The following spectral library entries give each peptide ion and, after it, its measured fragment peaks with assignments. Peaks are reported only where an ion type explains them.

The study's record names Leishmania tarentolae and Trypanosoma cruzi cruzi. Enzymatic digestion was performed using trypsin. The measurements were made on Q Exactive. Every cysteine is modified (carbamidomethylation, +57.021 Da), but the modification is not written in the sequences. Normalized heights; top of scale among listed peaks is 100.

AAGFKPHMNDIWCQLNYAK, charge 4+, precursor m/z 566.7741
159.09,100% imm W
535.74,70% b10++ isotope
535.25,65% b10++
608.34,39% y5
495.26,36% y4
736.40,24% y6
218.15,24% y2
719.37,21% y6-NH3
896.43,19% y7
478.23,19% y4-NH3
591.79,17% b11++
289.10,15% internal CQ
381.21,14% y3
228.13,14% internal LN
840.41,12% b8
709.38,11% b7
278.11,10% internal NY
250.12,9% internal NY-CO
200.10,9% b3
Match confidence: confident